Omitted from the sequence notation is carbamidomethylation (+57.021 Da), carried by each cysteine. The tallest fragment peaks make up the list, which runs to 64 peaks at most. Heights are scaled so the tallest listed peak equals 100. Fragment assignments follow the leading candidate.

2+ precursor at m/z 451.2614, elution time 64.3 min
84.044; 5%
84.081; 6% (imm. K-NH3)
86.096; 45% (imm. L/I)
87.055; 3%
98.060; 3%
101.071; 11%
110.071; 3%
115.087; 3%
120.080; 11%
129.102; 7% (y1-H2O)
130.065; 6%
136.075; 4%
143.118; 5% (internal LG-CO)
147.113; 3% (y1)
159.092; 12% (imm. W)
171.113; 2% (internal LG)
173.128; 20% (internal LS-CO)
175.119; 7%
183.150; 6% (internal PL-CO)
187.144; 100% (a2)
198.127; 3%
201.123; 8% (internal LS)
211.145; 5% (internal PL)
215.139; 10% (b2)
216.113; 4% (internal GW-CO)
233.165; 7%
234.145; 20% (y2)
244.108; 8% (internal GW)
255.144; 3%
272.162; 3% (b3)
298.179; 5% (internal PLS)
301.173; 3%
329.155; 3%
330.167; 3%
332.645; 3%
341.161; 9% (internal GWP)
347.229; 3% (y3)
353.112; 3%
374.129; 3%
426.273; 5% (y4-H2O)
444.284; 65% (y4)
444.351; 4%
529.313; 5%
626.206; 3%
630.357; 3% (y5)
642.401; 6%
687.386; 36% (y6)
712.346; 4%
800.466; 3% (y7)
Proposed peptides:
1) TLGWPLSK (prob. 99%)
Modifications: none; Formula: C43H68N10O11; Precursor error: +1.5 ppm; Intensity explained: 78%; Backbone bonds with an ion: 7 of 7; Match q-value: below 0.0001; Order taken from the database: none

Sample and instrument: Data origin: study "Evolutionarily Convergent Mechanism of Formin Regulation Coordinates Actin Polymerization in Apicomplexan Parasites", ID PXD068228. Species sampled: Toxoplasma gondii ME49. Conditions of this sample: strain: ME49; extract: in-gel tryptic digest. Proteins were proteolysed with trypsin. MS instrument: Orbitrap Eclipse.